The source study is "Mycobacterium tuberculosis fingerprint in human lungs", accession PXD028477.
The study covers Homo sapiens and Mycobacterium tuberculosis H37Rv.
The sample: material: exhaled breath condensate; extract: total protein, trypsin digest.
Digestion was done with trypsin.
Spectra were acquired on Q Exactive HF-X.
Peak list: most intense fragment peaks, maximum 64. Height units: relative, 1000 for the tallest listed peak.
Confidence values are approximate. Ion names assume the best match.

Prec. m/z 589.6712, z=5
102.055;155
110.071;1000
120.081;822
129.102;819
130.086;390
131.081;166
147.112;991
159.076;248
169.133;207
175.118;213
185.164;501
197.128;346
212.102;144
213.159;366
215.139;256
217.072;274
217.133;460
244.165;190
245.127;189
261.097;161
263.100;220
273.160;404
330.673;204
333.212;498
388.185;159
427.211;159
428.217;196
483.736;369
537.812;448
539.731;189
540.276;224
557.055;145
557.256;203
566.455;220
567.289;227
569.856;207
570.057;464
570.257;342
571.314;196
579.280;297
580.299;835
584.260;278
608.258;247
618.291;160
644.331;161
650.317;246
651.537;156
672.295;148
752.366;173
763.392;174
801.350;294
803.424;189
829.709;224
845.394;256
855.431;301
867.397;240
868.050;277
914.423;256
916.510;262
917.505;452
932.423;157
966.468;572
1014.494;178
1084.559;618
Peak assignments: y1+ +K = 147.112 | y5++ = 273.160 | y6++ +D = 330.673 | y7++ +D = 388.185 | y10++ +GMD = 539.731 | y11++ +H = 608.258 | y12++ +Q = 672.295 | y27^5 = 569.856 | b2+ +VP = 197.128 | y1-H2O+ = 129.102 | y1-NH3+ = 130.086 | a2+ = 169.133 | immonium H = 110.071 | immonium F = 120.081 | y27^5 iso1 = 570.057 | y27^5 iso2 = 570.257
Match: VPFDAATLHTSTAM(+15.99)AAQHGMDDDGRGQK - 0.90
Modifications: oxidation on M14; Molecular formula: C121H190N38O44S2; Cleavages seen: 9 of 27; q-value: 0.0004; Source protein: Gelsolin (GSN, Q3SX14); Position in protein: 369-396; Observed mass: 2943.320 Da; Residues whose order the peaks leave open: F3-A16, G19-D21, G24-Q27